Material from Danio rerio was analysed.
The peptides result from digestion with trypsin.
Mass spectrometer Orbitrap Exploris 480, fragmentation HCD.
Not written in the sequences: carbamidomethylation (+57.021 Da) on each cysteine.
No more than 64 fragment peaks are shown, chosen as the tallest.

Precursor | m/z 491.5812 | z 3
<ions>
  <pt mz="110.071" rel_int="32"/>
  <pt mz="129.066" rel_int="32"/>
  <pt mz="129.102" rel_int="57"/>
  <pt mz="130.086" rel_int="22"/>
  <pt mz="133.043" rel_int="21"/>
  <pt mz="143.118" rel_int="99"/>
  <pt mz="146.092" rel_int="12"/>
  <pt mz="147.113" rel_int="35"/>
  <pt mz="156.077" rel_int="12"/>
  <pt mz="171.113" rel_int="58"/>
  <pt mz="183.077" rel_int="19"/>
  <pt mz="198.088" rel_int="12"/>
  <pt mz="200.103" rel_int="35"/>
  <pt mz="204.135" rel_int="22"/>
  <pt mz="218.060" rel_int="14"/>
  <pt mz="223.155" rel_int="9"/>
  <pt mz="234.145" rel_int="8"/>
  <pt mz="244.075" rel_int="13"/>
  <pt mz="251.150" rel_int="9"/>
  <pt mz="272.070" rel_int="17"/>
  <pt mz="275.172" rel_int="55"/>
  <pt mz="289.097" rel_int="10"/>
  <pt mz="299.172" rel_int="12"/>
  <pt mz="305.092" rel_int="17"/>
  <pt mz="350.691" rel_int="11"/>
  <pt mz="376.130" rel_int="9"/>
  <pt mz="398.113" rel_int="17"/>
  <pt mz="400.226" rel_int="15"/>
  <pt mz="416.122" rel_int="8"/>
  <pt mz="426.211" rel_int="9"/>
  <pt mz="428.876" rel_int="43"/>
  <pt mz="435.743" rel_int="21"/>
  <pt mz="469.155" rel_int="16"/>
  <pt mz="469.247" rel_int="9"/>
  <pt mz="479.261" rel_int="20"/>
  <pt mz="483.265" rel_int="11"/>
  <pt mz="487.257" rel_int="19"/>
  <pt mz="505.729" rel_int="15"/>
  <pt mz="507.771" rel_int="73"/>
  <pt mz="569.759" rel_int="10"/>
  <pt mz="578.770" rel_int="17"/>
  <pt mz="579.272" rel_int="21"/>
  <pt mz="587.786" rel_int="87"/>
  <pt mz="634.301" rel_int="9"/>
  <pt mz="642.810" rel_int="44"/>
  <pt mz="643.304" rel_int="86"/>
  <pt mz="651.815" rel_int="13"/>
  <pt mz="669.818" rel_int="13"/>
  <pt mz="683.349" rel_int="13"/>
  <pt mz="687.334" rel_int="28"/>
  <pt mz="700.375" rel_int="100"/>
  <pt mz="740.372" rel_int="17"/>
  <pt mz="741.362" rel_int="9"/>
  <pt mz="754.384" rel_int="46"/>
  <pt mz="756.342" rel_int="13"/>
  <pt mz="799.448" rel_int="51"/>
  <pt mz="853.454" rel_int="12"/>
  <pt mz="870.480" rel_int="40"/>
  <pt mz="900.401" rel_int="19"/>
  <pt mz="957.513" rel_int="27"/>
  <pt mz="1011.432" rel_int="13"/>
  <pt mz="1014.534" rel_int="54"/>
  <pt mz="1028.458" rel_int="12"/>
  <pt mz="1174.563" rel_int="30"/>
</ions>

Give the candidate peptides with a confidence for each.
VAQCGSAVGRPDAGK
Certainty: confident
Close rivals: none found

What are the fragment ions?
* 700.375 = y7
* 143.118 = a2
* 587.786 = y12²⁺
* 643.304 = y13-NH3²⁺
* 507.771 = y11²⁺
* 171.113 = b2
* 129.102 = y1-H2O
* 275.172 = y3
* 1014.534 = y11
* 799.448 = y8
* 642.810 = y13-H2O²⁺
* 870.480 = y9
* 200.103 = internal AQ
* 147.113 = y1
* 129.066 = internal AG
* 1174.563 = y12
* 687.334 = y14²⁺
* 957.513 = y10
* 204.135 = y2
* 130.086 = y1-NH3
* 579.272 = y12-NH3²⁺
* 435.743 = y9²⁺
* 133.043 = imm(C(cam))
* 479.261 = y10²⁺
* 487.257 = y5
* 305.092 = internal CGS
* 400.226 = y8²⁺
* 218.060 = internal CG
* 651.815 = y13²⁺
* 756.342 = b8-NH3
* 683.349 = y7-NH3
* 299.172 = b3
* 853.454 = y9-NH3
* 350.691 = y7²⁺
* 289.097 = internal QC
* 376.130 = internal CGSA
* 426.211 = internal GRPD

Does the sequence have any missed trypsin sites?
Missed cleavages: none.

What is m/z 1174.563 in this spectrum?
Ion y12 is the peak at m/z 1174.563: the last 12 residues (CGSAVGRPDAGK), charge 1+.

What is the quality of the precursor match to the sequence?
The m/z calculates to 491.5807, so the error is +1.1 ppm.